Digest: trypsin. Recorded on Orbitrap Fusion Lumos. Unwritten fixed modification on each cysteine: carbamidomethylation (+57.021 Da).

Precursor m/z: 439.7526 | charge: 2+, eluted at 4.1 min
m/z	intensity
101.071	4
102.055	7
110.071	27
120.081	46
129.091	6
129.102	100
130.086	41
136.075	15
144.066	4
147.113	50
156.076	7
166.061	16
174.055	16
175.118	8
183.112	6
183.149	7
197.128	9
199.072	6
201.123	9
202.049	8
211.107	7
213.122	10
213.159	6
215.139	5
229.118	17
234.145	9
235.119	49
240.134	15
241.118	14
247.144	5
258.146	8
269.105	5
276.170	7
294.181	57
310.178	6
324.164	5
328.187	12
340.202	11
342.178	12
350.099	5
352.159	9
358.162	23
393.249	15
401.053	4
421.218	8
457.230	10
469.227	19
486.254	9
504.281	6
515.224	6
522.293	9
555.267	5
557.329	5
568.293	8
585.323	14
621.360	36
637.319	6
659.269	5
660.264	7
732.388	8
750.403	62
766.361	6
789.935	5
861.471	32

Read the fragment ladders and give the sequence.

Given a precursor m/z of 439.7526 and a charge of 2+, the neutral mass equals 877.491 Da.

y ions in order from the C-terminus, measured from water plus a proton (19.018):
y1 147.113: +128.095 = K
y2 294.181: +147.068 = F
y3 393.249: +99.068 = V
y4 522.293: +129.044 = E
y5 621.360: +99.067 = V
y6 750.403: +129.043 = E
Subtracting the last y ion from MH+: 128.09 = K

b-ion ladder, read starting at the N-terminus, from a single proton (1.007):
b2 258.146: +257.139 = a mass that would fit E + K, or R + T
b4 486.254: +228.108 = a mass that would fit D + L/I, or E + V, or M + P
b5 585.323: +99.069 = V
b6 732.388: +147.065 = F
MH+ - H2O - last b ion: 128.10 = K

The matched sequence, KEVEVFK, has a theoretical mass of 877.491 Da.

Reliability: 0.99
Interpreted peaks: 147.113 (y(1)), 294.181 (y(2)), 393.249 (y(3)), 522.293 (y(4)), 621.360 (y(5)), 750.403 (y(6)), 258.146 (b(2)), 486.254 (b(4)), 585.323 (b(5)), 732.388 (b(6)), 129.102 (y(1)-H2O), 130.086 (y(1)-NH3), 276.170 (y(2)-H2O), 504.281 (y(4)-H2O), 240.134 (b(2)-H2O), 241.118 (b(2)-NH3), 469.227 (b(4)-NH3), 235.119 (b(4)-NH3^2), 568.293 (b(5)-NH3), 557.329 (a(5)), 201.123 (internal-EV-CO), 211.107 (internal-EV-H2O), 229.118 (internal-EV), 247.144 (internal-VF), 310.178 (internal-VEV-H2O), 328.187 (internal-VEV), 358.162 (internal-EVE), 457.230 (internal-EVEV), 102.055 (immonium E), 120.081 (immonium F)